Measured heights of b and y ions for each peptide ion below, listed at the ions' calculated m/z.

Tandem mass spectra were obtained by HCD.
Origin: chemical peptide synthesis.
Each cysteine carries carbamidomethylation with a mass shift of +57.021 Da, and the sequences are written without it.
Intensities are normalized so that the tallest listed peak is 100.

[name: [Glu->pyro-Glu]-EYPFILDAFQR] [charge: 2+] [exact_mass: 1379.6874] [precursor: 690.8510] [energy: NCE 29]
mass/charge | relative abundance | annotation
:--- | :--- | :---
175.119 | 7 | y1
303.178 | 5 | y2
372.155 | 42 | b3
450.246 | 9 | y3
519.224 | 39 | b4
521.283 | 26 | y4
553.803 | 56 | y9^2
632.308 | 15 | b5
636.310 | 60 | y5
745.392 | 2 | b6
749.394 | 100 | y6
862.478 | 34 | y7
1009.547 | 12 | y8
1106.599 | 3 | y9

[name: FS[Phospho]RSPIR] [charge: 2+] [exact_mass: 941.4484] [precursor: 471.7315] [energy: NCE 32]
mass/charge | relative abundance | annotation
:--- | :--- | :---
175.119 | 100 | y1
314.698 | 13 | y5^2
385.256 | 19 | y3
472.288 | 54 | y4

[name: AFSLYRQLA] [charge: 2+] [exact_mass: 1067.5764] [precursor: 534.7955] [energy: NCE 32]
mass/charge | relative abundance | annotation
:--- | :--- | :---
219.113 | 20 | b2
306.145 | 8 | b3
487.299 | 9 | y4
650.362 | 41 | y5
738.393 | 4 | b6
763.446 | 18 | y6
850.478 | 100 | y7
866.452 | 9 | b7
997.547 | 3 | y8

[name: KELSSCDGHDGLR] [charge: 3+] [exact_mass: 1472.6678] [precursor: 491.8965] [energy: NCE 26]
mass/charge | relative abundance | annotation
:--- | :--- | :---
175.119 | 12 | y1
299.159 | 18 | y5^2
327.670 | 41 | y6^2
345.224 | 18 | y3
371.229 | 6 | b3
460.251 | 29 | y4
465.198 | 12 | y8^2
507.719 | 12 | b9^2
508.714 | 24 | y9^2
552.230 | 65 | y10^2
565.233 | 6 | b10^2
597.310 | 6 | y5
608.772 | 94 | y11^2
654.332 | 12 | y6
673.294 | 100 | y12^2
769.359 | 12 | y7
820.351 | 12 | b7
929.389 | 12 | y8
1103.453 | 12 | y10

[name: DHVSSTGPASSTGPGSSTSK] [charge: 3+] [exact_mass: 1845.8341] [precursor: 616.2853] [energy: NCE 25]
mass/charge | relative abundance | annotation
:--- | :--- | :---
147.113 | 2 | y1
234.145 | 3 | y2
253.093 | 6 | b2
332.169 | 34 | y7^2
352.162 | 10 | b3
360.680 | 19 | y8^2
391.177 | 27 | b8^2
411.204 | 11 | y9^2
422.225 | 6 | y4
426.696 | 65 | b9^2
439.194 | 3 | b4
454.720 | 10 | y10^2
470.212 | 44 | b10^2
498.236 | 8 | y11^2
513.728 | 2 | b11^2
526.226 | 3 | b5
564.252 | 8 | b12^2
566.278 | 11 | y6
582.281 | 13 | y13^2
592.763 | 8 | b13^2
610.791 | 2 | y14^2
627.273 | 5 | b6
663.331 | 90 | y7
684.295 | 37 | b7
720.352 | 100 | y8
821.400 | 44 | y9
852.385 | 35 | b9
908.432 | 32 | y10
939.417 | 15 | b10
995.464 | 27 | y11
1026.449 | 3 | b11
1066.501 | 5 | y12
1127.496 | 3 | b12
1184.518 | 6 | b13

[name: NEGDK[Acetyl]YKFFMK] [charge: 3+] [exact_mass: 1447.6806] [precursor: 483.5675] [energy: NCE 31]
mass/charge | relative abundance | annotation
:--- | :--- | :---
147.113 | 63 | y1
244.093 | 12 | b2
278.153 | 43 | y2
286.649 | 4 | y4^2
301.114 | 2 | b3
350.696 | 13 | y5^2
425.222 | 36 | y3
432.228 | 28 | y6^2
517.281 | 59 | y7^2
572.290 | 67 | y4
574.794 | 58 | y8^2
603.305 | 100 | y9^2
667.826 | 14 | y10^2
700.385 | 24 | y5
863.448 | 28 | y6
1033.554 | 4 | y7

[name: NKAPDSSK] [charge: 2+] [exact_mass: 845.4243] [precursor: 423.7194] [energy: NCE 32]
mass/charge | relative abundance | annotation
:--- | :--- | :---
147.113 | 20 | y1
234.145 | 11 | y2
243.145 | 21 | b2
267.132 | 3 | y5^2
314.182 | 27 | b3
321.177 | 41 | y3
366.698 | 12 | y7^2
436.204 | 12 | y4
526.262 | 2 | b5
533.257 | 100 | y5
604.294 | 100 | y6
613.294 | 2 | b6
700.326 | 1 | b7
732.389 | 5 | y7